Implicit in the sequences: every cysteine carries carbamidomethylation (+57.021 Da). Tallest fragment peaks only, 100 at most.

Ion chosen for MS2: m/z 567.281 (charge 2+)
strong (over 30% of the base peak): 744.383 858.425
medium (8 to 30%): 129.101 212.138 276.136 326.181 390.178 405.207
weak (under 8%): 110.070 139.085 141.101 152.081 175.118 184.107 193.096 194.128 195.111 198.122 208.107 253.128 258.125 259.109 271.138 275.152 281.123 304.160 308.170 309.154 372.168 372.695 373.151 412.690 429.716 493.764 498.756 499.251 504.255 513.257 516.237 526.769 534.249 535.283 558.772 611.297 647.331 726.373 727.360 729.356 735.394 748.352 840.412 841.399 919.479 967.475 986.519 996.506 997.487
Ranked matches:
  M(+15.99)KNPIETER	very high, 99%
Modifications: oxidation on M1
Formula: C46H80N14O17S
Calculated mass: 1132.5547 Da
Explained intensity: 80%
Source protein: GCN5-related N-acetyltransferase (Fjoh_5041, A5F9T7)
Position in protein: 1-9
Protein's organism: Flavobacterium johnsoniae
Precursor neutral mass: 1132.547 Da
Annotation: 175.12 y1 +R | 304.16 y2 +E | 405.21 y3 +T | 534.25 y4 +E | 647.33 y5 +I | 744.38 y6 +P | 372.70 y6^2+ | 858.43 y7 +N | 429.72 y7^2+ | 986.52 y8 +K | 493.76 y8^2+ | 276.14 b2 +M(+15.99)K | 390.18 b3 +N | 729.36 b6 +PIE | 516.24 y4-18 | 726.37 y6-18 | 727.36 y6-17 | 840.41 y7-18 | 841.40 y7-17 | 212.14 b2-64 | 258.13 b2-18 | 259.11 b2-17 | 326.18 b3-64 | 372.17 b3-18 | 373.15 b3-17 | 535.28 p-64^2+ | 558.77 p-17^2+

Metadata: The sample originates from Flavobacterium johnsoniae UW101. Enzyme used for proteolysis: trypsin. Note that the instrument was Orbitrap Fusion Lumos.